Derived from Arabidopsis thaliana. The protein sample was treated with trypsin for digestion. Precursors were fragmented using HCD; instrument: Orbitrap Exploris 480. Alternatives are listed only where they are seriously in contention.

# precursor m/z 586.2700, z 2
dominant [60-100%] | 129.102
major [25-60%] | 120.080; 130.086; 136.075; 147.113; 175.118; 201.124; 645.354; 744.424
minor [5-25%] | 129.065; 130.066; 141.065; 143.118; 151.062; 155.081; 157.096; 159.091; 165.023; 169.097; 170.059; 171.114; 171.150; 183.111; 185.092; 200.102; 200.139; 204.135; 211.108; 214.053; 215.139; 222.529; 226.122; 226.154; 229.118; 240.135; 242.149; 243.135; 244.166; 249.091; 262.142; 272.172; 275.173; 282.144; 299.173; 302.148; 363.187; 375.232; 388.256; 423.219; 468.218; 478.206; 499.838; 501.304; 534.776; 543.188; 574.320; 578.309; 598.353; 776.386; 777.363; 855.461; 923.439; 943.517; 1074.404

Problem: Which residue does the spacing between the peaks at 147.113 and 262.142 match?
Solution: The match is aspartate (D): gap 115.029, residue mass 115.027.

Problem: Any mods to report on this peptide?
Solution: Yes, it has oxidation on M2.

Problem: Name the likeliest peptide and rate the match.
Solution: TM(ox)FANIDTDK 0.99

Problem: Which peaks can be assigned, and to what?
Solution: 120.080 = immonium F, 129.102 = y1-H2O, 130.086 = y1-NH3, 147.113 = y1, 185.092 = b2-CH4SO, 249.091 = b2, 262.142 = y2, 363.187 = y3, 478.206 = y4, 776.386 = y7, 923.439 = y8
Further peaks fit a co-eluting peptide: EVAQVAGELQK [z=2] - 229.118 = b2, 275.173 = y2, 388.256 = y3, 574.320 = y5, 645.354 = y6, 744.424 = y7, 943.517 = y9